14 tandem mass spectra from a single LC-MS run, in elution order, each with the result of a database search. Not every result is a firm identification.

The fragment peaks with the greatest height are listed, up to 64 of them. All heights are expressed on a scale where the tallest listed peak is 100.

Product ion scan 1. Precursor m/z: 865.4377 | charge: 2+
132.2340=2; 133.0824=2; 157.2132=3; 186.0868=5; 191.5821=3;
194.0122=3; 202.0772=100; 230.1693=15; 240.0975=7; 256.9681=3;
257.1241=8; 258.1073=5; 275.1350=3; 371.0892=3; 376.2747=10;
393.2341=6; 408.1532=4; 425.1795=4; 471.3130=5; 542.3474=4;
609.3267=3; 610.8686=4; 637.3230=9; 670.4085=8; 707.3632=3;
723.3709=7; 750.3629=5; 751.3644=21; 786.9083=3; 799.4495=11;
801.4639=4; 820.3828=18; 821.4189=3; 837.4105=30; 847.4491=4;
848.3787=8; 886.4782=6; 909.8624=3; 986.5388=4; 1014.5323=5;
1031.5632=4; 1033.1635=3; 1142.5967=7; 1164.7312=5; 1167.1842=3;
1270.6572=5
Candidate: [TMT6plex]-LQAQESQQQGQQQ [confident]
Annotated peaks: tag ion at 230.17 | y_2-H2O at 257.12 | y_2-NH3 at 258.11 | y_2 at 275.14 | b_2 at 471.31 | b_3 at 542.35 | b_4 at 670.41 | b_5 at 799.45 | b_6 at 886.48 | a_7 at 986.54 | b_7 at 1014.53 | b_8 at 1142.60 | b_9 at 1270.66

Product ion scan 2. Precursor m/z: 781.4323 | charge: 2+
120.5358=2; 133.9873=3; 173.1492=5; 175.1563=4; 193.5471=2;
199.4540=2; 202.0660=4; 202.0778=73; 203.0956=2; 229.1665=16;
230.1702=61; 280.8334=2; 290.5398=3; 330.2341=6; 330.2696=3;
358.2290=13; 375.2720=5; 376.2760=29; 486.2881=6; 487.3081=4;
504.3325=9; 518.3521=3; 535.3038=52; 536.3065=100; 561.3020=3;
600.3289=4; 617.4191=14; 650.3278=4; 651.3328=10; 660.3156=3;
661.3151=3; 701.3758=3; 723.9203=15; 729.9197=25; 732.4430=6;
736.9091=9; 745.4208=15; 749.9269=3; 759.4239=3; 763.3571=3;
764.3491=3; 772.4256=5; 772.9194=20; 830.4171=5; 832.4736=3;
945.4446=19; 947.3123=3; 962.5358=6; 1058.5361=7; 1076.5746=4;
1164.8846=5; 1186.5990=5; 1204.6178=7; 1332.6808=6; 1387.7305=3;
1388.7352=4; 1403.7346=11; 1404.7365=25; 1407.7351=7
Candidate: [TMT6plex]-QQNTEDIQK[TMT6plex] [confident]
Annotated peaks: tag ion at 230.17 | a_1 at 330.23 | b_1 at 358.23 | y_1 at 376.28 | b_2 at 486.29 | y_2-NH3 at 487.31 | y_2 at 504.33 | b_3 at 600.33 | y_3 at 617.42 | b_4 at 701.38 | y_4 at 732.44 | precursor-H2O++ at 772.43 | precursor-NH3++ at 772.92 | b_5 at 830.42 | b_6 at 945.44 | y_6 at 962.54 | b_7 at 1058.54 | y_7 at 1076.57 | b_8 at 1186.60 | y_8 at 1204.62

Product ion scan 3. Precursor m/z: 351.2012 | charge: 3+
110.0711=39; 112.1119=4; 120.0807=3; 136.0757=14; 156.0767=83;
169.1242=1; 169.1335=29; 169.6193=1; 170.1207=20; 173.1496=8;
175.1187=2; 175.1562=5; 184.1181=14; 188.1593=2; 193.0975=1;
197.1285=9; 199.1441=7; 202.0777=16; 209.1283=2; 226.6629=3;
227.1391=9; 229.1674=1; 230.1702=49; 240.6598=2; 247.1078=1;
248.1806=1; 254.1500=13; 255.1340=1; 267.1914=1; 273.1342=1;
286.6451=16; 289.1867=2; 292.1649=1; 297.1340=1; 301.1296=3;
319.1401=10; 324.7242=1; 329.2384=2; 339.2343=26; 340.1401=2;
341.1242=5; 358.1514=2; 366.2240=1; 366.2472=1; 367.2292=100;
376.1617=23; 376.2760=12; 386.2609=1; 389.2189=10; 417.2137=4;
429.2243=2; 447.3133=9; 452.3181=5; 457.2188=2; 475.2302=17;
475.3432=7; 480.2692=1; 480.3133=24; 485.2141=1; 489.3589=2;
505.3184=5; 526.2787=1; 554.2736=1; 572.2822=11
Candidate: [TMT6plex]-HLPVGYH [confident]
Annotated peaks: immonium H at 110.07 | immonium Y at 136.08 | y_1 at 156.08 | int PV-CO at 169.13 | b_1++ at 184.12 | int PV at 197.13 | tag ion at 230.17 | b_2++ at 240.66 | int PVG at 254.15 | y_5++ at 286.65 | b_3++ at 289.19 | y_2-H2O at 301.13 | y_2 at 319.14 | a_1 at 339.23 | y_3-H2O at 358.15 | b_1 at 367.23 | y_3 at 376.16 | int PVGY at 417.21 | a_2 at 452.32 | y_4-H2O at 457.22 | y_4 at 475.23 | b_2 at 480.31 | y_5 at 572.28

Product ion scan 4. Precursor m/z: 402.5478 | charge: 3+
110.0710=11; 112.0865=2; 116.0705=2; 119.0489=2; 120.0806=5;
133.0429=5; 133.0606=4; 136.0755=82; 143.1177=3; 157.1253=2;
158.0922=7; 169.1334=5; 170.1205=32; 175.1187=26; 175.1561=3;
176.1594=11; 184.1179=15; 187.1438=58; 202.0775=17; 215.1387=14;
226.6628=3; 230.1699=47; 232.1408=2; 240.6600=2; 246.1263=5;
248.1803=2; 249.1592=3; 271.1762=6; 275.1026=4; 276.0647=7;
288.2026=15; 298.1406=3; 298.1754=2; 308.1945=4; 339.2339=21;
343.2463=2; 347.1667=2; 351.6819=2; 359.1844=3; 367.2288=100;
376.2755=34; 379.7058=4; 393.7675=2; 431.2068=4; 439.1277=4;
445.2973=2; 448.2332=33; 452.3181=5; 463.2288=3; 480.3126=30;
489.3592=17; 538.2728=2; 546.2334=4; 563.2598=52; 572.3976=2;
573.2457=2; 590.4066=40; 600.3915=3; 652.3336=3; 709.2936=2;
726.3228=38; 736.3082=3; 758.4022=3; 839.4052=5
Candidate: [TMT6plex]-HLYDC[Carbamidomethyl]LR [confident]
Annotated peaks: immonium H at 110.07 | immonium R-NH3 at 112.09 | immonium C(cam) at 133.04 | immonium Y at 136.08 | y_1-NH3 at 158.09 | y_1 at 175.12 | b_1++ at 184.12 | tag ion at 230.17 | b_2++ at 240.66 | y_2-NH3 at 271.18 | int DC[Carbamidomethyl] at 276.06 | y_2 at 288.20 | a_1 at 339.23 | b_1 at 367.23 | b_4++ at 379.71 | y_3-NH3 at 431.21 | int YDC[Carbamidomethyl] at 439.13 | y_3 at 448.23 | a_2 at 452.32 | b_2 at 480.31 | y_4-NH3 at 546.23 | y_4 at 563.26 | y_5-NH3 at 709.29 | y_5 at 726.32 | b_4 at 758.40 | y_6 at 839.41

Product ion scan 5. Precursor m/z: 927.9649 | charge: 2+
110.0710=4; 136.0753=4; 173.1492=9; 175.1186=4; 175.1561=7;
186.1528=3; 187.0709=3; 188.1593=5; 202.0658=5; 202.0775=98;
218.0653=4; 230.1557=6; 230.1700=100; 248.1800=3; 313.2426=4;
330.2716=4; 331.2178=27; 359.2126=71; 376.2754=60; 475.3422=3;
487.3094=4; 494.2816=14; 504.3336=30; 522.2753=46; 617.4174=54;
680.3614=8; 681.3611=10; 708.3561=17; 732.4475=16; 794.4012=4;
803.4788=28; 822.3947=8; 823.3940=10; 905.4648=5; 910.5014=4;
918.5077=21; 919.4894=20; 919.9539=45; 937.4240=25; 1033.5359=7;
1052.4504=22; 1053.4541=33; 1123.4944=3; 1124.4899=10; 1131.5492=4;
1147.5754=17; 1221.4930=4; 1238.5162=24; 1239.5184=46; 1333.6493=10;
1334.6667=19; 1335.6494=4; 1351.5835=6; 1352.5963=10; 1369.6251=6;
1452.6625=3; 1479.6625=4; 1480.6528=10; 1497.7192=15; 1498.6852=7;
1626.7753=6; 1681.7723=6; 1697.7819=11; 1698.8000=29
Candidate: [TMT6plex]-Q[Deamidated]YWNDDADLQK[TMT6plex] [confident]
Annotated peaks: immonium Y at 136.08 | int DA at 187.07 | tag ion at 230.17 | a_1 at 331.22 | b_1 at 359.21 | y_1 at 376.28 | y_2-NH3 at 487.31 | a_2 at 494.28 | y_2 at 504.33 | b_2 at 522.28 | y_3 at 617.42 | a_3 at 680.36 | b_3 at 708.36 | y_4 at 732.45 | a_4 at 794.40 | y_5 at 803.48 | b_4 at 822.39 | y_6 at 918.51 | b_5 at 937.42 | y_7 at 1033.54 | b_6 at 1052.45 | b_7 at 1123.49 | y_8 at 1147.58 | b_8-NH3 at 1221.49 | b_8 at 1238.52 | y_9 at 1333.65 | b_10 at 1479.66

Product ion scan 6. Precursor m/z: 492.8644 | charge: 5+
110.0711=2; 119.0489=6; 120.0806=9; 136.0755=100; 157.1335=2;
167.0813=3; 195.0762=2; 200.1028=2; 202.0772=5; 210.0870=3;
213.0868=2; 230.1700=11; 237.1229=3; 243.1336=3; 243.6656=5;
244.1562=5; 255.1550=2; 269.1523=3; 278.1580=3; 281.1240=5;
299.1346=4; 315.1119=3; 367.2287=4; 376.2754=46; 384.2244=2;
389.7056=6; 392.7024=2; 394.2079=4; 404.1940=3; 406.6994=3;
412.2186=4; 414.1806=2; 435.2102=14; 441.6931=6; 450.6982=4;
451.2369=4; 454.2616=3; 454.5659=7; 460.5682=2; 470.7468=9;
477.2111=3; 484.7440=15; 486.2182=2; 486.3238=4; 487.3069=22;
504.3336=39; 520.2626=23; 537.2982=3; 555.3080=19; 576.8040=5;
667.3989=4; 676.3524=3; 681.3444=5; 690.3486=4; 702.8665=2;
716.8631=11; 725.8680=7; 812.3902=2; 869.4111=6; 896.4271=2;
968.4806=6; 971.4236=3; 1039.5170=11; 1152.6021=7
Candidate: [TMT6plex]-HSTPC[Carbamidomethyl]GVAIGT[Dehydrated]SALETYQK[TMT6plex] [possible] / [TMT6plex]-HSTPC[Carbamidomethyl]GVAIGTS[Dehydrated]ALETYQK[TMT6plex] [possible]
Positional isomers that this scan does not fully resolve.
Annotated peaks (best match): immonium H at 110.07 | immonium Y at 136.08 | tag ion at 230.17 | int LE at 243.13 | y_2-NH3++ at 244.16 | b_3-H2O++ at 269.15 | b_3++ at 278.16 | int GT[Dehydrated]SA at 299.13 | int PC[Carbamidomethyl]G at 315.11 | b_1 at 367.23 | y_1 at 376.28 | b_5++ at 406.70 | int PC[Carbamidomethyl]GV at 414.18 | b_6++ at 435.21 | b_2 at 454.26 | b_7++ at 484.74 | y_2-H2O at 486.32 | y_2-NH3 at 487.31 | y_2 at 504.33 | b_8++ at 520.26 | b_3-H2O at 537.30 | b_3 at 555.31 | b_9++ at 576.80 | y_3 at 667.40 | b_12-H2O++ at 681.34 | b_12++ at 690.35 | b_13-H2O++ at 716.86 | b_13++ at 725.87 | b_5 at 812.39 | b_6 at 869.41 | b_7 at 968.48 | b_8 at 1039.52 | b_9 at 1152.60

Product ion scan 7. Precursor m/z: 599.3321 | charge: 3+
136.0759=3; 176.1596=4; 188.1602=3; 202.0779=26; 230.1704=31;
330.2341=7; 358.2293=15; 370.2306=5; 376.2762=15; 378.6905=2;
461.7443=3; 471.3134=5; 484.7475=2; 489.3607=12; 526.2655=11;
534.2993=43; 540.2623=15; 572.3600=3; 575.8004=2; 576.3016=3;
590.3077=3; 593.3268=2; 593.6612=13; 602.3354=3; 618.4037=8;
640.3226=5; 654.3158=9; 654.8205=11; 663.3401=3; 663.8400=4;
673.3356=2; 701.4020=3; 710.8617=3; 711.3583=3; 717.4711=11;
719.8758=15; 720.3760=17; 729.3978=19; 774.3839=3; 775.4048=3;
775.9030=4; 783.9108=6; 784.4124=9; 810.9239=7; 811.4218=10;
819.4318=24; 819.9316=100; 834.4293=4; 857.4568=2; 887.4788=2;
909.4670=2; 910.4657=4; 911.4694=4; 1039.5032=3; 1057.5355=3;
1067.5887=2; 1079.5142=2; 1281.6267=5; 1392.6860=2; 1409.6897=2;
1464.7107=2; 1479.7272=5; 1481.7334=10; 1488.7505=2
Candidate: [TMT6plex]-QLEEAGAEVELK[TMT6plex] and a sodium ion in place of a proton (+21.982 Da), position not fixed by the fragments [probable]
Annotated peaks: tag ion at 230.17 | a_1 at 330.23 | b_1 at 358.23 | y_1 at 376.28 | b_2 at 471.31 | y_2 at 489.36 | y_8++ at 534.30 | a_3 at 572.36 | y_9-NH3++ at 590.31 | precursor-H2O+++ at 593.33 | precursor-NH3+++ at 593.66 | y_3 at 618.40 | y_10++ at 663.34 | y_10++ M+1 at 663.84 | a_4 at 701.40 | y_4 at 717.47 | b_4 at 729.40 | b_6 at 857.46 | b_7-NH3 at 911.47 | y_8 at 1067.59 | b_8 at 1079.51

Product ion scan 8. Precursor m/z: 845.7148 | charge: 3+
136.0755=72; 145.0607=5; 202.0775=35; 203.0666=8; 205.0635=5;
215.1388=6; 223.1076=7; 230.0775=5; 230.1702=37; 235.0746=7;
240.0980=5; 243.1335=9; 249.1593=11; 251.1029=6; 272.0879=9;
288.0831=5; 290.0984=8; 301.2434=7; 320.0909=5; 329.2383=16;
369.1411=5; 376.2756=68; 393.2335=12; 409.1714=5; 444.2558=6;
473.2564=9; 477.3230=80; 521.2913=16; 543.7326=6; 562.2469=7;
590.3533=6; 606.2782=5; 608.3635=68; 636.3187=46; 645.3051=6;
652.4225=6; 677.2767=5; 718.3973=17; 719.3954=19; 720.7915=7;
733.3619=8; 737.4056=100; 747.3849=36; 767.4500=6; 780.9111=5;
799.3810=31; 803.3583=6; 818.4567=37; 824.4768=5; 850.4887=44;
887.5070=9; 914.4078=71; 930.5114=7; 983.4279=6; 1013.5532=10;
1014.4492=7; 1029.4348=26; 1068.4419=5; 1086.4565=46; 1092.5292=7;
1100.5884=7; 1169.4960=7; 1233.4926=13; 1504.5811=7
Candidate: [TMT6plex]-YQDYDN[Deamidated]GM[Oxidation]SDSYIEMTK[TMT6plex] [confident]
Annotated peaks: immonium Y at 136.08 | int SD at 203.07 | int GM[Oxidation] at 205.06 | int IE-CO at 215.14 | int SY-CO at 223.11 | tag ion at 230.17 | int M[Oxidation]S at 235.07 | int IE at 243.13 | int SY at 251.10 | int SDS-H2O at 272.09 | int DN[Deamidated]G at 288.08 | int SDS at 290.10 | int N[Deamidated]GM[Oxidation] at 320.09 | y_1 at 376.28 | b_1 at 393.23 | y_2 at 477.32 | b_2 at 521.29 | y_3-H2O at 590.35 | y_3 at 608.36 | b_3 at 636.32 | y_4-H2O at 719.40 | y_4 at 737.41 | b_4 at 799.38 | y_5 at 850.49 | b_5 at 914.41 | y_6 at 1013.55 | b_6 at 1029.43 | b_7-H2O at 1068.44 | b_7 at 1086.46 | y_7 at 1100.59 | b_8-CH4SO at 1169.50 | b_8 at 1233.49 | b_11-H2O at 1504.58

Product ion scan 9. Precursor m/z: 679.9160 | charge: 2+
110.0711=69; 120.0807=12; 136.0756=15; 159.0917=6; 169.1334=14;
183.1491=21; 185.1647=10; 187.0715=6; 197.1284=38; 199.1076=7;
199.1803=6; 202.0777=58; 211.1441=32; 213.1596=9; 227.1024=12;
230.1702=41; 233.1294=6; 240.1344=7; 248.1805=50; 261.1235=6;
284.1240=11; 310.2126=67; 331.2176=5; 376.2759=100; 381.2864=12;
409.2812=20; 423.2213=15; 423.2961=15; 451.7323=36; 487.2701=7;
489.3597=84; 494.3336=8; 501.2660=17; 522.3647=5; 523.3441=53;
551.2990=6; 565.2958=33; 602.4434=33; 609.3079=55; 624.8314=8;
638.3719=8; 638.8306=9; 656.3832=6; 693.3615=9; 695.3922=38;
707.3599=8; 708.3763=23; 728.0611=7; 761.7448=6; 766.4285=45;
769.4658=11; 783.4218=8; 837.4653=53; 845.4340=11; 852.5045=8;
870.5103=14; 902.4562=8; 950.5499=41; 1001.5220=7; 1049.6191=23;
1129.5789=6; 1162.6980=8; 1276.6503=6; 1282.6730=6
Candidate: VPIVLAAGDFK[TMT6plex] [confident]
Annotated peaks: immonium F at 120.08 | a_2 at 169.13 | b_2 at 197.13 | tag ion at 230.17 | b_3 at 310.21 | y_1 at 376.28 | a_4 at 381.29 | b_4 at 409.28 | int PIVL at 423.30 | int PIVLA at 494.33 | b_5 at 522.36 | y_2 at 523.34 | y_3 at 638.37 | y_4 at 695.39 | y_5 at 766.43 | y_6 at 837.47 | y_7 at 950.55 | y_8 at 1049.62 | y_9 at 1162.70

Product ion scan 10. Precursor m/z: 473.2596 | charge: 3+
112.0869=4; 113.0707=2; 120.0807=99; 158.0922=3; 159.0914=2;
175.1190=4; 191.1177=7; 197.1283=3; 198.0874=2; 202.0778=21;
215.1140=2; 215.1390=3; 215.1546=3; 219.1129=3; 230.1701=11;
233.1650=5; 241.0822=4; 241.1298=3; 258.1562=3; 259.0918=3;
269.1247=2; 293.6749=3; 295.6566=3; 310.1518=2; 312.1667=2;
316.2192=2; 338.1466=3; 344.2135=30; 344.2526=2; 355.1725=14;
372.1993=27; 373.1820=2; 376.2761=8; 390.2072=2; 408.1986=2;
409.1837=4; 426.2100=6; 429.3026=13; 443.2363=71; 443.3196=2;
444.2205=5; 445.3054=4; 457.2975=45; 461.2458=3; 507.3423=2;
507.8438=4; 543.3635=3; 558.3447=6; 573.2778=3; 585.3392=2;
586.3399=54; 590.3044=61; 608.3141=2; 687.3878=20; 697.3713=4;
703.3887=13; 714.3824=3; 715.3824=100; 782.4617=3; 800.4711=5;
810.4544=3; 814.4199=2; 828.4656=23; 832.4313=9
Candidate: no reliable match

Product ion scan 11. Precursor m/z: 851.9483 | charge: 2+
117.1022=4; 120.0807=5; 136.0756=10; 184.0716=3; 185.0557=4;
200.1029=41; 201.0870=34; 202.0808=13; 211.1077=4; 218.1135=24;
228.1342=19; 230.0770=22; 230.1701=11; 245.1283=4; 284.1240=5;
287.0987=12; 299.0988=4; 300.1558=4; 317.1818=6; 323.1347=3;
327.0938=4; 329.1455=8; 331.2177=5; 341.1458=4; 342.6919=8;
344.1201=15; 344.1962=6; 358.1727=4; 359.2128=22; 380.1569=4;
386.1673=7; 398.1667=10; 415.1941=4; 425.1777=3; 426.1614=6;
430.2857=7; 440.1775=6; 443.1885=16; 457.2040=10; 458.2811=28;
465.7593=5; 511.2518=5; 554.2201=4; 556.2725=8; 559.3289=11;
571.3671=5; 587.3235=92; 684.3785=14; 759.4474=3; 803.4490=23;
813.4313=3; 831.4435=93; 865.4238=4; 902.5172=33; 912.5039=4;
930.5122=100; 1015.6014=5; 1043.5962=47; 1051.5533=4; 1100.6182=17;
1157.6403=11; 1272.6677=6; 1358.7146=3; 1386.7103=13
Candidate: [TMT6plex]-EVEPFVLGGN[Deamidated]NVQA [probable] / [TMT6plex]-EVEPFVLGGNN[Deamidated]VQA [unlikely]
Positional isomers that this scan does not fully resolve.
Annotated peaks (best match): immonium F at 120.08 | y_2-H2O at 200.10 | y_2-NH3 at 201.09 | int N[Deamidated]N-CO at 202.08 | y_2 at 218.11 | int VQ at 228.13 | int N[Deamidated]N at 230.08 | tag ion at 230.17 | int PF at 245.13 | int GN[Deamidated]N at 287.10 | y_3-NH3 at 300.16 | y_3 at 317.18 | int N[Deamidated]NV at 329.15 | a_1 at 331.22 | int GGN[Deamidated]N at 344.12 | int PFV at 344.20 | b_1 at 359.21 | int GN[Deamidated]NV at 386.17 | a_2 at 430.29 | int N[Deamidated]NVQ at 457.20 | b_2 at 458.28 | a_3 at 559.33 | b_3 at 587.32 | b_4 at 684.38 | a_5 at 803.45 | b_5-H2O at 813.43 | b_5 at 831.44 | a_6 at 902.52 | b_6-H2O at 912.50 | b_6 at 930.51 | a_7 at 1015.60 | b_7 at 1043.60 | b_8 at 1100.62 | b_9 at 1157.64 | b_10 at 1272.67 | a_11 at 1358.71 | b_11 at 1386.71

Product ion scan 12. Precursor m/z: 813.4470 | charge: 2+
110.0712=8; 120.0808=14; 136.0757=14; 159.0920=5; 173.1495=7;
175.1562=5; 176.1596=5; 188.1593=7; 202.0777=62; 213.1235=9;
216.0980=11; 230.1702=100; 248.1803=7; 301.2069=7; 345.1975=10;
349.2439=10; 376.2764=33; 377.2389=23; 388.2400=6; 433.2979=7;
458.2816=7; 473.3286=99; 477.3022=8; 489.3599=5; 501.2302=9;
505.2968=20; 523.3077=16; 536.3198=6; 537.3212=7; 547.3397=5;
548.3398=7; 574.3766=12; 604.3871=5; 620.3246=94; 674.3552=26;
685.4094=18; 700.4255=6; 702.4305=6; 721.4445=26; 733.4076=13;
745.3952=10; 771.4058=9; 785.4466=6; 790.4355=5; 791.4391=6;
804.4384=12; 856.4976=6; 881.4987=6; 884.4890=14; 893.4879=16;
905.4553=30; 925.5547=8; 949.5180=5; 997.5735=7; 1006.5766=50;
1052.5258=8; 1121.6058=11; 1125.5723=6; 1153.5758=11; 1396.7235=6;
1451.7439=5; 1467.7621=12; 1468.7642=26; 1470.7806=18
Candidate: [TMT6plex]-FQN[Deamidated]LGDFTPK[TMT6plex] [confident]
Annotated peaks: immonium F at 120.08 | tag ion at 230.17 | a_1 at 349.24 | y_1 at 376.28 | b_1 at 377.24 | y_2 at 473.33 | a_2 at 477.30 | b_2 at 505.30 | y_3 at 574.38 | b_3 at 620.32 | y_4 at 721.44 | b_4 at 733.41 | b_5 at 790.44 | precursor-H2O++ at 804.44 | y_6 at 893.49 | b_6 at 905.46 | y_7 at 1006.58 | b_7 at 1052.53 | y_8 at 1121.61 | a_8 at 1125.57 | b_8 at 1153.58

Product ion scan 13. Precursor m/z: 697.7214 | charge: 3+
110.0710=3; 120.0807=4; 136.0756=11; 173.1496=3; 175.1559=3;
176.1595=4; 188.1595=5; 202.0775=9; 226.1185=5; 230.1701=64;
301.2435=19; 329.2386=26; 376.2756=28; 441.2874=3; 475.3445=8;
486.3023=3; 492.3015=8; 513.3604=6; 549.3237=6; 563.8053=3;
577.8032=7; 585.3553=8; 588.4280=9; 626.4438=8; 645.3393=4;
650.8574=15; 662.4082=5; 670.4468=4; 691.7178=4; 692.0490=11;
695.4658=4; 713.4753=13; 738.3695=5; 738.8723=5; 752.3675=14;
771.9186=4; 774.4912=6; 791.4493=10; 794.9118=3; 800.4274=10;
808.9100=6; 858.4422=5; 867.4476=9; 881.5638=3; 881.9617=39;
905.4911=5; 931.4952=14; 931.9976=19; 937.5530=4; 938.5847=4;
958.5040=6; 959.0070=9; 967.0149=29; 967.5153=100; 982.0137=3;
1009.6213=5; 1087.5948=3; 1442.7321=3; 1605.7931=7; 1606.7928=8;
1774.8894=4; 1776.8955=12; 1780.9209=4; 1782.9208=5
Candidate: none found

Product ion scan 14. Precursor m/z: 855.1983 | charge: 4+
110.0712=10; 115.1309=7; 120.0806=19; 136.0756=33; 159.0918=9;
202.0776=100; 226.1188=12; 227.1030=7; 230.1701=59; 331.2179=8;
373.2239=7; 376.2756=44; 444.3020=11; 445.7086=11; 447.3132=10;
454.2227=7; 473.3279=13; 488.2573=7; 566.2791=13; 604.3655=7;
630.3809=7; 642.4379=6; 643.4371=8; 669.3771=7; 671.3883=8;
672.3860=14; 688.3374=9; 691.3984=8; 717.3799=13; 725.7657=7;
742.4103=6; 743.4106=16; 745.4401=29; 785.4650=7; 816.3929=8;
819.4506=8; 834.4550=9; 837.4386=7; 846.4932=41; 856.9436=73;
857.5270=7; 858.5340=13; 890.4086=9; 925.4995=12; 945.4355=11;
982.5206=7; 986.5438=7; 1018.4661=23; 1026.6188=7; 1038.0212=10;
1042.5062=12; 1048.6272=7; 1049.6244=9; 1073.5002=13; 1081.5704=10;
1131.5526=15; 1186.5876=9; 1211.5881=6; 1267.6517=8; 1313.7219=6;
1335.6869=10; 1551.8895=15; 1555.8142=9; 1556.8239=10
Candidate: [TMT6plex]-FVQSYAGNNATGSSYLITPQIETPTGNK[TMT6plex] with an M+1 precursor [possible] / [TMT6plex]-FVQSYAGNN[Deamidated]ATGSSYLITPQIETPTGNK[TMT6plex] [unlikely] / [TMT6plex]-FVQSYAGN[Deamidated]NATGSSYLITPQIETPTGNK[TMT6plex] [unlikely]
Annotated peaks (best match): immonium F at 120.08 | immonium Y at 136.08 | tag ion at 230.17 | y_5++ at 373.22 | y_1 at 376.28 | b_3 at 604.37 | y_4-H2O at 630.38 | b_4 at 691.40 | y_5 at 745.44 | b_5-NH3 at 837.44 | y_6 at 846.49 | b_6 at 925.50 | b_7 at 982.52 | y_10 at 1313.72

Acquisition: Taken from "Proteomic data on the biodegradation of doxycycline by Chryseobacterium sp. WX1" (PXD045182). This sample is of Chryseobacterium sp. P567 origin. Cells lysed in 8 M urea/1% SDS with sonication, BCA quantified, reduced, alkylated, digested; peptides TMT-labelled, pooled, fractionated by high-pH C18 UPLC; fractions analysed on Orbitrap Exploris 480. Recorded for this sample: strain: WX1; material: cells; time: 24 h; medium: doxycycline degradation medium. Digestion enzyme: trypsin. The peptide ions were fragmented by HCD; the mass spectrometer was Orbitrap Exploris 480.